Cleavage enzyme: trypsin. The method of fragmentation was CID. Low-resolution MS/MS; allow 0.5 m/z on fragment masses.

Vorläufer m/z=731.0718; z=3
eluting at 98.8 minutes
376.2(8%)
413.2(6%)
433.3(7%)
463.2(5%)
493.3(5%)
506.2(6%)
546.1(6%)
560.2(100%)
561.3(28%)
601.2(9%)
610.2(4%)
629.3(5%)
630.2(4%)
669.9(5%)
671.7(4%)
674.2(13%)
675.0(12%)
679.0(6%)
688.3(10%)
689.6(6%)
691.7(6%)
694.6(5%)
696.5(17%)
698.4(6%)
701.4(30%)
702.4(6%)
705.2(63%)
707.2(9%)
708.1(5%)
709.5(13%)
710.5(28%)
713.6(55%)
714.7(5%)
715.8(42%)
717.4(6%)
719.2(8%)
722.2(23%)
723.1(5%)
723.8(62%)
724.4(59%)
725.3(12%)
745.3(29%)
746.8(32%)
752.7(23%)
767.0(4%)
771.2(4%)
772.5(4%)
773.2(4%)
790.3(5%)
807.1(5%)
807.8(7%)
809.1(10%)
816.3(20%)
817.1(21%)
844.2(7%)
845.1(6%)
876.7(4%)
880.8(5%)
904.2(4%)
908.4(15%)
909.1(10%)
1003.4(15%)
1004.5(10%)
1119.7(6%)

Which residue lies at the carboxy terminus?
K, that is, lysine.

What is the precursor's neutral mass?
Mass (neutral) 2190.194 Da, computed as (m/z − 1.00728) × 3.

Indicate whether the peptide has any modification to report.
Yes, it has a TMT 6/10/11-plex tag on the N-terminus and a TMT 6/10/11-plex tag on K16.

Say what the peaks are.
376.2 = y1; 463.2 = y2; 506.2 = b2; 560.2 = y3; 561.3 = y3 M+1; 601.2 = b9-H2O^2; 610.2 = b9^2; 674.2 = b10^2; 688.3 = y4; 723.8 = b11^2; 745.3 = y5; 752.7 = b12^2; 816.3 = b13^2; 1003.4 = b7; 1004.5 = b7 M+1

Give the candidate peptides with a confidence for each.
(+229.16)-EFPLSTVSEQVGQPSK(+229.16)
Conf.: 0.99